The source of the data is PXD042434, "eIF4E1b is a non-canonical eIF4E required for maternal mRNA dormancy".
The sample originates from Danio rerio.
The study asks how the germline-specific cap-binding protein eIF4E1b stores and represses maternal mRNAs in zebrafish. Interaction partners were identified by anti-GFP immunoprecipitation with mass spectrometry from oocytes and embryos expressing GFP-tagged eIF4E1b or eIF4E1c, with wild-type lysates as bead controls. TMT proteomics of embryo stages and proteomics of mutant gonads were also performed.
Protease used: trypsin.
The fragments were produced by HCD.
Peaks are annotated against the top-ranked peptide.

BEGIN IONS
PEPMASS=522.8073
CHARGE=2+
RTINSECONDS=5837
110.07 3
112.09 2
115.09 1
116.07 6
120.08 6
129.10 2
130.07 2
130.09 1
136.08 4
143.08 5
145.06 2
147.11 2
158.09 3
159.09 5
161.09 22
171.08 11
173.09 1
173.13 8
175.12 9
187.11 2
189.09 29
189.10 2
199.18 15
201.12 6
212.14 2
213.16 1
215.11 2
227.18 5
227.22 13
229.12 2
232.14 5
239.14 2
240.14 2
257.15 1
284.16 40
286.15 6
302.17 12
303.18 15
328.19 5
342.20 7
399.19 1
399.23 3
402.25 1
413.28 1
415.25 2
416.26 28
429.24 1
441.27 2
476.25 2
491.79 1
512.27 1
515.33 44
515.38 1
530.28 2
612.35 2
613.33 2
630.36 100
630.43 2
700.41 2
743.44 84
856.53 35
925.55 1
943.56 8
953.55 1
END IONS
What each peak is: y1 at 175.12; y2 at 232.14; y3 at 303.18; y4 at 416.26; y5 at 515.33; y6 at 630.36; y7 at 743.44; y8 at 856.53; y9 at 943.56; b2 at 189.09; b3 at 302.17; b4 at 415.25; b5 at 530.28; y1-NH3 at 158.09; y2-NH3 at 215.11; y3-NH3 at 286.15; y6-H2O at 612.35; y6-NH3 at 613.33; y9-H2O at 925.55; b2-H2O at 171.08; b3-H2O at 284.16; b5-H2O at 512.27; a2 at 161.09; SL-CO internal at 173.13; LL-CO internal at 199.18; SL internal at 201.12; VI internal at 213.16; LL internal at 227.18; LD internal at 229.12; LDV internal at 328.19; LLD internal at 342.20; SLLD internal at 429.24; LLDV internal at 441.27; immonium R-NH3 at 112.09
Peptide call: TSLLDVIAGR
Estimated confidence: very strong
Next best: none
Modifications: none | Formula: C45H81N13O15 | Calculated mass: 1043.5975 Da | Mass error: +2.4 ppm | Measured neutral mass: 1043.600 Da | Order taken from the database: none